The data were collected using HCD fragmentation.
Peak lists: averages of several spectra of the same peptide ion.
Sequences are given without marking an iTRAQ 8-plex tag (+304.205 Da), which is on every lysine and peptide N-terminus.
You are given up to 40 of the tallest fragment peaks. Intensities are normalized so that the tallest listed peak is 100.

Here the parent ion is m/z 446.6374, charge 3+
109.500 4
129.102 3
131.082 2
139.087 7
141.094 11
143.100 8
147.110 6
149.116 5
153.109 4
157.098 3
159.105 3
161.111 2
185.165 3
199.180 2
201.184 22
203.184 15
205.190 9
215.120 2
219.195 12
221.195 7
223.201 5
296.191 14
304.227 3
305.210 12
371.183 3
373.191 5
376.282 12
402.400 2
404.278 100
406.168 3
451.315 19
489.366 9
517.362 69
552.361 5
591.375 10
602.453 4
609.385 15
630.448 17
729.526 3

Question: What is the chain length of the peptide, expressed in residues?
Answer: The peptide has 7 residues.

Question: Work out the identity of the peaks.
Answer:
129.102: internal-VG-CO
157.098: internal-VG
296.191: y(3)-H2O++
305.210: intact tag
376.282: a(1)
404.278: b(1)
451.315: y(1)
489.366: a(2)
517.362: b(2)
552.361: y(2)
591.375: y(3)-H2O
602.453: a(3)
609.385: y(3)
630.448: b(3)

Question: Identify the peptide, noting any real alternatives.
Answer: VLLVGTK, 0.99

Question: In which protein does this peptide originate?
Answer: Large ribosomal subunit protein bL21c (RPL21, P51412), residues 138 to 144.

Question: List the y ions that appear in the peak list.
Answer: y1, y2 and y3.

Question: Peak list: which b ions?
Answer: b1, b2 and b3.